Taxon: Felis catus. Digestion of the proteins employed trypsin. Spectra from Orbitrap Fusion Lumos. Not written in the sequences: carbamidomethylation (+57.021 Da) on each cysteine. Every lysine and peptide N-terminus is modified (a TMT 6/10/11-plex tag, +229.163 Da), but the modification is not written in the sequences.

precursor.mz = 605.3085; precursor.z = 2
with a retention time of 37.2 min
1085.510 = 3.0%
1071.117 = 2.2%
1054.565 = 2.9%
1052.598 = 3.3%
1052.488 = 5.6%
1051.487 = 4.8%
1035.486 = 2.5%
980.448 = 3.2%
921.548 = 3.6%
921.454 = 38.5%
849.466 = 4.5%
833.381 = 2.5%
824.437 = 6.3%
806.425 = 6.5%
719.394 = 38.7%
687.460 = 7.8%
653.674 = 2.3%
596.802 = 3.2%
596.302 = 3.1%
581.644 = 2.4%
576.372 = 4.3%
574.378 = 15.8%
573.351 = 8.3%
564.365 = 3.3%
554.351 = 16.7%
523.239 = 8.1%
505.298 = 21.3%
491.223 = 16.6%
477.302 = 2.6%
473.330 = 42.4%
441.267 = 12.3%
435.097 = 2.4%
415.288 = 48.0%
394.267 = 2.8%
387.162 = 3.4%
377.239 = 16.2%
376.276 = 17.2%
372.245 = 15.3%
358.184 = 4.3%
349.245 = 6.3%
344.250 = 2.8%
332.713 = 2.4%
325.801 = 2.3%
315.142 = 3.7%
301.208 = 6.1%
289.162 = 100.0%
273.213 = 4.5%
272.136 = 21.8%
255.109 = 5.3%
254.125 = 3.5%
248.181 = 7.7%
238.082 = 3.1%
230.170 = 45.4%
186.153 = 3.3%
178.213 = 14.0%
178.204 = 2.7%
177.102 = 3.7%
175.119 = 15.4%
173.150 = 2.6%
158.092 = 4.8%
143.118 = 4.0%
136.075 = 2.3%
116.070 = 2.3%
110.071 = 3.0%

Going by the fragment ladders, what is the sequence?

A precursor at m/z 605.3085 with charge 2+ means a neutral mass of 1208.602 Da.

From a start of water plus a proton (19.018), the y ions read from the C-terminal end:
y1 175.119: +156.101 = R
y2 289.162: +114.043 = N
y4 491.223: +202.061 = maybe A + M, or D + S; order not shown
y ion 833.381: +342.158 = an unread stretch
The whole peptide (MH+) lies 376.23 above the last y ion, matching F with the terminal +229.16

Take a proton (1.007) as the start and read the b series from the N-terminus:
b1 377.239: +376.232 = F with the terminal +229.16
b2 505.298: +128.059 = Q
b4 719.394: +214.096 = maybe D + V; order not shown
b5 806.425: +87.031 = S
b6 921.454: +115.029 = possibly D
b7 1035.486: +114.032 = N
The gap from the last b ion to the whole peptide (MH+, less water) is 156.11, which corresponds to R

These steps get as far as FQ[214.096]S[115.029]NR, leaving the gaps open.

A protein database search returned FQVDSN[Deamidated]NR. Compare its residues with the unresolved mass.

214.096 = VD (calculated 214.095)
115.029 = N[Deamidated] (calculated 115.027)
Peptide mass: 1208.599 Da (calculated).

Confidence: 99%
Peak annotations: 175.119 y1, 289.162 y2, 491.223 y4, 833.381 y7, 377.239 b1, 505.298 b2, 719.394 b4, 806.425 b5, 921.454 b6, 1035.486 b7, 158.092 y1-17, 272.136 y2-17, 387.162 y3-17, 349.245 a1, 477.302 a2, 576.372 a3, 596.302 precursor-18^2, 230.170 cleaved tag, 596.802 precursor-18^2 M+1